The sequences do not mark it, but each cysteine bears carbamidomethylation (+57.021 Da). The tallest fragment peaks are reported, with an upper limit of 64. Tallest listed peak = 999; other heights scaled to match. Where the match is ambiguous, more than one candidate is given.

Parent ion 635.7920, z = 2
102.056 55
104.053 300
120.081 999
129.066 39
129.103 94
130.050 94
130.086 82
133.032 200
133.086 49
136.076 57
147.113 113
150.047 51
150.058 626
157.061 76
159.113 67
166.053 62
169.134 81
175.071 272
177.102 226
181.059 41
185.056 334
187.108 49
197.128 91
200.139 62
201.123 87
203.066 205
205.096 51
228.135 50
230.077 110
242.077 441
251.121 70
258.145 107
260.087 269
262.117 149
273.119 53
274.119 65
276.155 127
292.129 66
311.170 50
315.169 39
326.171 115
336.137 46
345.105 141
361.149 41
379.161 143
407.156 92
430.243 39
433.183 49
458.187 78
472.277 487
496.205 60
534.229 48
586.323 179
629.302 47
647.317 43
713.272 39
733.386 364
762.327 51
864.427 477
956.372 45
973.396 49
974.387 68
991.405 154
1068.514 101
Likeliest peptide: DSGFMFNPVEK
P(correct): 0.99
Modified residues: none | Calculated mass: 1269.5700 Da | Precursor error: -0.4 ppm | Backbone bonds with an ion: 8 of 10 | Order not fixed by the main ion series: D1-S2, P8-V9
Interpreted peaks:
- 120.081: Imm-F
- 472.277: y4+
- 864.427: y7+
- 242.077: b3-H2O+
- 733.386: y6+
- 185.056: b2-H2O+
- 104.053: Imm-M
- 175.071: a2+
- 260.087: b3+
- 177.102: int GF-CO
- 203.066: b2+
- 586.323: y5+
- 262.117: int FN
- 379.161: a4+
- 276.155: y2+
- 326.171: int PVE
- 147.113: y1+
- 258.145: y2-H2O+
- 1068.514: y9+
- 129.103: y1-H2O+
- 407.156: b4+
- 197.128: int PV
- 130.086: y1-NH3+
- 169.134: int PV-CO
- 292.129: int SGF
- 274.119: int SGF-H2O
- 102.056: Imm-E
- 205.096: int GF
- 311.170: int NPV
- 336.137: int GFM

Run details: Digested with trypsin. MS2 spectra: HCD, acquired on Q Exactive HF.